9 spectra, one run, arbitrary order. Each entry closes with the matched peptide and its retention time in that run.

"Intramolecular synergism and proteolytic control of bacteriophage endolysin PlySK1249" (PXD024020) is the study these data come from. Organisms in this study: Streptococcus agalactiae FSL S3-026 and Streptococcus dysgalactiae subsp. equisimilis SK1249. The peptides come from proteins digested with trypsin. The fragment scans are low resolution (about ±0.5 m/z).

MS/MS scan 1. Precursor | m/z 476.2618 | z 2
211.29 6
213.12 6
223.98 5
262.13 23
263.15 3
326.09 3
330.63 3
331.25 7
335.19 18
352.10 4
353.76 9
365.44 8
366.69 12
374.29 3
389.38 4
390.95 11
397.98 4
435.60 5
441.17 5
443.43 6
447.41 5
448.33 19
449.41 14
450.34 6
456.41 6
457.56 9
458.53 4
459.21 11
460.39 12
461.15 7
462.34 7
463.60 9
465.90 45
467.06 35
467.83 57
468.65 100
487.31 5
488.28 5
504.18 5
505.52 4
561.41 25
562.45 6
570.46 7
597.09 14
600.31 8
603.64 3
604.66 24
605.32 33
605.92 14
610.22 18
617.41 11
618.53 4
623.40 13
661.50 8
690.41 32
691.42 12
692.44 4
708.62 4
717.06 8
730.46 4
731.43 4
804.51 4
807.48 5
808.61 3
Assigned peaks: y3 +TSK at 335.19, y4 +I at 448.33, y5 +L at 561.41, y6 +E at 690.41, y7 +N at 804.51, b2 +FN at 262.13, b4 +EL at 504.18, b5 +I at 617.41, b4-NH3 at 487.31, b5-NH3 at 600.31, y5+i at 562.45, b5+i at 618.53, y6+i at 691.42
Call: FNELITSK
Confidence in the match: confident, 99%
Alternatives: nothing close
Retention time: 41.8 min

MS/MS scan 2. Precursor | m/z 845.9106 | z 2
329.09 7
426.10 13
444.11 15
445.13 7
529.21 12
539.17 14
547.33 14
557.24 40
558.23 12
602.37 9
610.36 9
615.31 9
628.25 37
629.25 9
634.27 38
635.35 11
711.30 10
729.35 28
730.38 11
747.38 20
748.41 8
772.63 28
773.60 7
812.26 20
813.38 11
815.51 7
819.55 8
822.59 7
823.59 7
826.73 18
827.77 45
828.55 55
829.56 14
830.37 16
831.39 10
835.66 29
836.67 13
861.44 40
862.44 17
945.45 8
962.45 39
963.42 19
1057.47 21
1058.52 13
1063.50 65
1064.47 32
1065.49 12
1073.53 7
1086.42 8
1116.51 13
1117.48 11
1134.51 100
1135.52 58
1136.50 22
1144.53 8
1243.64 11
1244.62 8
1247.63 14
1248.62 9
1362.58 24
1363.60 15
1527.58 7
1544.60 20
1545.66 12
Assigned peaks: y5 at 547.33, y6 +S at 634.27, y7 +L at 747.38, y8 +N at 861.44, y9 +T at 962.45, y10 +T at 1063.50, y11 +A at 1134.51, y12 +I at 1247.63, y13 +D at 1362.58, b4 at 329.09, b5 +D at 444.11, b6 +I at 557.24, b7 +A at 628.25, b8 +T at 729.35, b9 +T at 830.37, b11 +NL at 1057.47, b12 +S at 1144.53, b16 at 1544.60, y9-NH3 at 945.45, y12-H2O(2+) at 615.31, b5-H2O at 426.10, b6-H2O at 539.17, b7-H2O at 610.36, b8-H2O at 711.30, b9-H2O at 812.26, b16-NH3 at 1527.58, a6 or y5-H2O at 529.21, y11-H2O or a12 at 1116.51, b6+i at 558.23, b7+i at 629.25, y6+i at 635.35, y7+i at 748.41, b9-H2O+i at 813.38, b9+i at 831.39, y8+i at 862.44, y9+i at 963.42, b11+i at 1058.52, y10+i at 1064.47, y11+i at 1135.52, y12+i at 1248.62, y13+i at 1363.60, b16+i at 1545.66
Call: DGGVDIATTNLSDDAVK
Confidence in the match: confident, 99%
Alternatives: nothing close
Retention time: 51.1 min

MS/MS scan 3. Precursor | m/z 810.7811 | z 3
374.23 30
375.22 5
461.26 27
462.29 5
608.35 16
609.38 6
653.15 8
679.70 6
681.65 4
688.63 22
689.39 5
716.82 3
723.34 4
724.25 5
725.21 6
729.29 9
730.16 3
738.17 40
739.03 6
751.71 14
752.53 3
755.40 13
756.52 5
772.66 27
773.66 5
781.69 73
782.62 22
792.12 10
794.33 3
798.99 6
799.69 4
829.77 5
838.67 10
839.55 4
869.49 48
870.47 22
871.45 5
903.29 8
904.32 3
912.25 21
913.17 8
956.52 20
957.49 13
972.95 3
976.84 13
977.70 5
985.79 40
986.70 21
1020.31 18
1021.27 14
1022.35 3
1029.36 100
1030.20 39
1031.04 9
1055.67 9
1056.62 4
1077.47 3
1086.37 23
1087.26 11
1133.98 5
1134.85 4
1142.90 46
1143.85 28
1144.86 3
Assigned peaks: y3 +NLK at 374.23, y4 +S at 461.26, y5 +F at 608.35, y6 +F at 755.40, y8 +GG at 869.49, y9 +S at 956.52, y10 +V at 1055.67, b14(2+) at 688.63, b15(2+) +V at 738.17, b16(2+) +S at 781.69, b18(2+) +GG at 838.67, b19(2+) +F at 912.25, b20(2+) +F at 985.79, b21(2+) +S at 1029.36, b22(2+) +N at 1086.37, b23(2+) +L at 1142.90, y7-H2O at 794.33, b16-H2O(2+) at 772.66, b21-H2O(2+) at 1020.31, y19(2+) or b20-H2O(2+) at 976.84, y3+i at 375.22, y4+i at 462.29, y5+i at 609.38, y6+i at 756.52, y8+i at 870.47, y9+i at 957.49, y10+i at 1056.62
Call: IVGHALESVDGLLAVSGGFFSNLK
Confidence in the match: fairly confident, 90%
Alternatives: nothing close
Retention time: 82.0 min

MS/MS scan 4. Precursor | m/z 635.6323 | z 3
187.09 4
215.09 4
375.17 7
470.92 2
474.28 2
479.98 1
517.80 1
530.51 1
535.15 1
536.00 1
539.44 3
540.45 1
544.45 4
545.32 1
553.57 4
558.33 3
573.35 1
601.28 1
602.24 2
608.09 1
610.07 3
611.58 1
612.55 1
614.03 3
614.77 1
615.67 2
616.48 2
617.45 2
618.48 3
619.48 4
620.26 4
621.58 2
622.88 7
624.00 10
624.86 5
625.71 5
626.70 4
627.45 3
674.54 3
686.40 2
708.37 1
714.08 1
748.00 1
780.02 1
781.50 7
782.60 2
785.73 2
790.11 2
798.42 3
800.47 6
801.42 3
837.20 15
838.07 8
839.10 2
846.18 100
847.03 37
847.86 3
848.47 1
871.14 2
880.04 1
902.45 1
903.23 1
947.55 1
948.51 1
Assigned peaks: y4 at 558.33, y5 +Q at 686.40, y6 +N at 800.47, y12(2+) at 781.50, y13(2+) +E at 846.18, b2 +TI at 215.09, b11(2+) at 674.54, b13(2+) +FT at 798.42, y13-H2O(2+) at 837.20, a2 at 187.09, y6+i at 801.42
Call: TIEFHDQSFNQFTYK
Confidence in the match: confident, 99%
Alternatives: nothing close
Retention time: 54.0 min

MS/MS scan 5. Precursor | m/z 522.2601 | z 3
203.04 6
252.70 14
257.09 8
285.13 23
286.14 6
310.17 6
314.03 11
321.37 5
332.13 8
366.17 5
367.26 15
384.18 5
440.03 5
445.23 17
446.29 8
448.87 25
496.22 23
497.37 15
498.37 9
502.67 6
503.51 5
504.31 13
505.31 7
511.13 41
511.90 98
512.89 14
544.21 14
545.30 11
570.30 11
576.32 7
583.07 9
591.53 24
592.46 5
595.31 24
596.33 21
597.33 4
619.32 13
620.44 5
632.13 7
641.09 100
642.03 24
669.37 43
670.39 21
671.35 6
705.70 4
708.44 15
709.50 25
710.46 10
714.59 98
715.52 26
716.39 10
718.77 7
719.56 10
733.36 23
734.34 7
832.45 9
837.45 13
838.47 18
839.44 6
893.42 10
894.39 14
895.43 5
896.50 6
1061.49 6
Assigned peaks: y4 at 504.31, y4(2+) at 252.70, y5 +D at 619.32, y5(2+) at 310.17, y6 +N at 733.36, y6(2+) at 367.26, y7 +Y at 896.50, y7(2+) at 448.87, y9(2+) +WV at 591.53, y10(2+) +V at 641.09, y11(2+) +F at 714.59, b2 +HF at 285.13, b3 +V at 384.18, b4 +W at 570.30, b5 +V at 669.37, b6 +Y at 832.45, b8 +ND at 1061.49, b3-H2O at 366.17, a2 at 257.09, y5+i at 620.44, b5+i at 670.39, y6+i at 734.34
Call: HFVWVYNDSNRK
Confidence in the match: confident, 99%
Alternatives: nothing close
Retention time: 41.8 min

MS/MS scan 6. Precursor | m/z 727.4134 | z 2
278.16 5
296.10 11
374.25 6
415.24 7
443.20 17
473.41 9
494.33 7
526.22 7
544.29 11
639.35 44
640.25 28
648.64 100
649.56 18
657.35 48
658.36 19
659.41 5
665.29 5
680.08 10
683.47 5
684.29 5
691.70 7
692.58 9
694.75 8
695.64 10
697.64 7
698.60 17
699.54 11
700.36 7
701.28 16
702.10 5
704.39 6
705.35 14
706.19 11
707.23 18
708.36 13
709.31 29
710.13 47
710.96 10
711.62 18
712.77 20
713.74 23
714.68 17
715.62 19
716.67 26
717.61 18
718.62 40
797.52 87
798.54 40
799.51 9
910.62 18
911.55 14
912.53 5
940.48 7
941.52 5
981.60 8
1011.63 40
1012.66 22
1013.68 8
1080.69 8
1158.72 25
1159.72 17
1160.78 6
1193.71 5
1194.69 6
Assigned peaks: y3 +LNK at 374.25, y4 +V at 473.41, y7 +PNI at 797.52, y8 +I at 910.62, y9 +T at 1011.63, y10 +F at 1158.72, y11(2+) +H at 648.64, b3 +ASH at 296.10, b4 +F at 443.20, b5 +T at 544.29, b6 +I at 657.35, b9 +PNI at 981.60, b10 +V at 1080.69, b11 +L at 1193.71, y6-NH3 at 683.47, b3-H2O at 278.16, b5-H2O at 526.22, b6-H2O at 639.35, a4 at 415.24, precursor-H2O(2+) at 718.62, b6+i at 658.36, y7+i at 798.54, y9+i at 1012.66, y10+i at 1159.72
Call: ASHFTIPNIVLNK
Confidence in the match: confident, 99%
Alternatives: nothing close
Retention time: 59.2 min

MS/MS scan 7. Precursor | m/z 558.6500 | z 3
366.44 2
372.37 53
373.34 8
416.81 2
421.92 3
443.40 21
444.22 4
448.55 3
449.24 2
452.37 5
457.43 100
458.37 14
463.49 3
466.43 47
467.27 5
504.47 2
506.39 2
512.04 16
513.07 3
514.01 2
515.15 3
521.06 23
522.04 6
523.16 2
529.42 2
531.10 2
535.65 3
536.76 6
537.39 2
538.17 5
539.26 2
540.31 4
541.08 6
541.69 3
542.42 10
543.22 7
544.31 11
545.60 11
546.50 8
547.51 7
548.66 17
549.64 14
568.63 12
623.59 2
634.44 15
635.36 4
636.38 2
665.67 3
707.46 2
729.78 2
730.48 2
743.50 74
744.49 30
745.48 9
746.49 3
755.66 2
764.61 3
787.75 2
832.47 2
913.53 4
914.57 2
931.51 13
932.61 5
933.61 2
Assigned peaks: y7 at 743.50, y7(2+) at 372.37, y8(2+) +V at 421.92, b5 at 634.44, b7 +PT at 832.47, b8 +V at 931.51, b8(2+) at 466.43, y10-H2O(2+) at 512.04, b8-H2O(2+) at 457.43, y10(2+) or y14(3+) at 521.06, b5+i at 635.36, y7+i at 744.49, b8+i at 932.61
Call: NKYDIPTVPGLMVVK
Confidence in the match: confident, 99%
Alternatives: nothing close
Retention time: 62.8 min

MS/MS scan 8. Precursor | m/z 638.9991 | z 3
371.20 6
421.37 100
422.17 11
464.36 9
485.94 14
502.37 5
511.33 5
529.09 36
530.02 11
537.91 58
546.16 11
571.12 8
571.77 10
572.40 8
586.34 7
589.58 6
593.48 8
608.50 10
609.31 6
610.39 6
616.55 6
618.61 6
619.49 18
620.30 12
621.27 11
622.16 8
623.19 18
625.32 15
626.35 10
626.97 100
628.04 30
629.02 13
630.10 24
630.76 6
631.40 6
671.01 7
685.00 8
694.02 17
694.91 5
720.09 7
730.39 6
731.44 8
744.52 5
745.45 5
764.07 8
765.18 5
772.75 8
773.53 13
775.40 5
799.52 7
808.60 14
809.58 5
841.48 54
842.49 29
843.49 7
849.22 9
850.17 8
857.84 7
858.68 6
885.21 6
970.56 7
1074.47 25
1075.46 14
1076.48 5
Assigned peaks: y5 at 502.37, y6 +E at 631.40, y8 +PI at 841.48, y8(2+) at 421.37, y9 +E at 970.56, y9(2+) at 485.94, y11(2+) +SQ at 593.48, y13(2+) +NS at 694.02, y15(2+) +GT at 772.75, y16(2+) +A at 808.60, y17(2+) +V at 857.84, b8 at 730.39, b11 +SQE at 1074.47, b11(2+) at 537.91, b12(2+) +P at 586.34, b6-H2O at 511.33, b7-H2O at 625.32, b10-H2O(2+) at 464.36, b6 or b11-H2O(2+) at 529.09, y8+i at 842.49, b11+i at 1075.46
Call: VTVAGTNSSQEPIENGLAK
Confidence in the match: confident, 99%
Alternatives: nothing close
Retention time: 44.2 min

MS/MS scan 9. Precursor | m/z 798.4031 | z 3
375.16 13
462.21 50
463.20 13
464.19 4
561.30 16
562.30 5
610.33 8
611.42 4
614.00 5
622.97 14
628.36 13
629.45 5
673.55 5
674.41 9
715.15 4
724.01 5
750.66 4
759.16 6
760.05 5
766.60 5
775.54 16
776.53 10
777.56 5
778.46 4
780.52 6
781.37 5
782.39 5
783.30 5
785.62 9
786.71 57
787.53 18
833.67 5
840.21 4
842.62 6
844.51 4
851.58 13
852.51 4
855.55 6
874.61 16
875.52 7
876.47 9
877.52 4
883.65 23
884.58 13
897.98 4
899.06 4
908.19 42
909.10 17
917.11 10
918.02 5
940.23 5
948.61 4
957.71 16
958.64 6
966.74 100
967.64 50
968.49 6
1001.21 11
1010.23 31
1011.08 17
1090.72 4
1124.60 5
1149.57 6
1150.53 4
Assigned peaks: y3 +PMK at 375.16, y4 +S at 462.21, y5 +V at 561.30, y6 +I at 674.41, y8 +TT at 876.47, y12(2+) at 622.97, y13(2+) +T at 673.55, y17(2+) at 883.65, b6 at 628.36, b8 +SE at 844.51, b11 +GM[+15.9949]T at 1149.57, b14(2+) +PEA at 724.01, b18(2+) at 917.11, b19(2+) +V at 966.74, b20(2+) +S at 1010.23, y17-H2O(2+) at 874.61, b6-H2O at 610.33, b17-H2O(2+) at 851.58, b18-H2O(2+) at 908.19, b19-H2O(2+) at 957.71, b20-H2O(2+) at 1001.21, y15(2+) or y7 at 775.54, y4+i at 463.20, y5+i at 562.30, b6+i at 629.45, y8+i at 877.52, b11+i at 1150.53
Call: VSLNTISEGM[+15.9949]TPEAATTIVSPMK
Confidence in the match: confident, 99%
Alternatives: nothing close
Retention time: 59.9 min